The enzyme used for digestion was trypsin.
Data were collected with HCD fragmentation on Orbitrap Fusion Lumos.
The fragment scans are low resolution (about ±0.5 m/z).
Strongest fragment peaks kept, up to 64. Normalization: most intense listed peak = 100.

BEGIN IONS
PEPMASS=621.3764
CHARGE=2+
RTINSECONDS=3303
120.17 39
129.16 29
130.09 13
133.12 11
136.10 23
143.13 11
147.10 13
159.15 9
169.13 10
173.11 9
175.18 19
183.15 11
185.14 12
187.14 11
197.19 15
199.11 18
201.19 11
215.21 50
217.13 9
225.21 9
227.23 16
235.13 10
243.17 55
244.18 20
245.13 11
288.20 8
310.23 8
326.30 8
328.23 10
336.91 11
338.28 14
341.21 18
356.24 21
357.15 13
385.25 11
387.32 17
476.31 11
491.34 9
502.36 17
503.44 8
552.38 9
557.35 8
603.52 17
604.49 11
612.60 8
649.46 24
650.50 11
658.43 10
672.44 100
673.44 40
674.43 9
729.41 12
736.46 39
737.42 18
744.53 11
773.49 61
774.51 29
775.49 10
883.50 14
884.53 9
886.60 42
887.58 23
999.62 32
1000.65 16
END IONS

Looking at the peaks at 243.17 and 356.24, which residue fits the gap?
The gap is 113.07, which matches leucine or isoleucine (L/I), residue mass 113.08.

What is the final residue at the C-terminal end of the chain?
Arginine, R.

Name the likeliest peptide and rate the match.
{"ELLLTPVTISR": 0.99}

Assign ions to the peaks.
175.18 → y(1)
215.21 → a(2)
225.21 → b(2)-H2O
243.17 → b(2)
288.20 → y(5)²⁺
328.23 → a(3)
336.91 → y(6)²⁺
338.28 → b(3)-H2O
356.24 → b(3)
387.32 → y(7)²⁺
476.31 → y(4)
552.38 → b(5)-H2O
557.35 → y(5)-H2O or y(10)²⁺
612.60 → parent-H2O²⁺
649.46 → b(6)-H2O
650.50 → b(6)-H2O isotope
672.44 → y(6)
673.44 → y(6) isotope
773.49 → y(7)
774.51 → y(7) isotope
886.60 → y(8)
887.58 → y(8) isotope
999.62 → y(9)
1000.65 → y(9) isotope

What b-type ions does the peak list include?
b2 and b3.

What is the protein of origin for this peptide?
Actin-related protein 2/3 complex subunit 4 (A0A913WUR9), residues 45 to 55.

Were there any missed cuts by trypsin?
No.